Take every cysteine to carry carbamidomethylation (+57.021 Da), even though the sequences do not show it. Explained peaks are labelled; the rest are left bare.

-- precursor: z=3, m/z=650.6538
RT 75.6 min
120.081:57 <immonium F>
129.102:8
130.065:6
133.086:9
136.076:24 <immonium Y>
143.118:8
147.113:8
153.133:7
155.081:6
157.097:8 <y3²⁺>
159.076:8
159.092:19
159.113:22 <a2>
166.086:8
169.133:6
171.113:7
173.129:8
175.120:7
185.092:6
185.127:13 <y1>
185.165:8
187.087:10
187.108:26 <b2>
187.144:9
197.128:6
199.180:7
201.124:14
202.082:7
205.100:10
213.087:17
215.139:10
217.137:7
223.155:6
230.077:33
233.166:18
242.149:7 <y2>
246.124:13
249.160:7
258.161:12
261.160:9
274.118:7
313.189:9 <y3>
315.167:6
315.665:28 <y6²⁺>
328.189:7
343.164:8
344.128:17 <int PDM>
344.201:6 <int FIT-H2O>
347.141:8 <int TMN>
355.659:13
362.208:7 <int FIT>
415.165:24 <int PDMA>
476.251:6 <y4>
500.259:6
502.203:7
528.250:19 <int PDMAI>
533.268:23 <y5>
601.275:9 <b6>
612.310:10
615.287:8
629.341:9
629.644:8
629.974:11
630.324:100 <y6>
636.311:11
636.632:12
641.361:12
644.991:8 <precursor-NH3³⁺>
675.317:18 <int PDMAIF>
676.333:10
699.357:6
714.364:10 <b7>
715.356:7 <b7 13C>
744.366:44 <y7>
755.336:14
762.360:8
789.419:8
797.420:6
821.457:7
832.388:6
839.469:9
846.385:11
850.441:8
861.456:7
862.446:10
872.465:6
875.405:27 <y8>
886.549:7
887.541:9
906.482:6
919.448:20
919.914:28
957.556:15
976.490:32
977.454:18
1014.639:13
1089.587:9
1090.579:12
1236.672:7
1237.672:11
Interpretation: VSPDMAIFITMNPGYAGR[Label:13C(6)15N(4)]
Est. probability: 99%
Modifications: a heavy SILAC label on R18
Calculated monoisotopic mass: 1948.9415 Da
Precursor error: -1.0 ppm
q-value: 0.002
Neutral mass: 1948.940 Da

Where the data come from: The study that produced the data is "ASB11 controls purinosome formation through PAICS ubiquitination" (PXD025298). Derived from Homo sapiens. Sample details: material: kidney cells; treatment: proteasome inhibitor MG132; dose: 1 mM; time: 16 hours; medium: SILAC DMEM with 10% dialyzed fetal bovine serum; extract: K-ε-GG ubiquitin remnant peptide enrichment; method: SILAC (heavy Arg10/Lys6 vs light), Orbitrap Elite; silac mix: ASB11 overexpression (heavy) vs empty vector (light). Proteolysis: trypsin. Precursor fragmentation: HCD.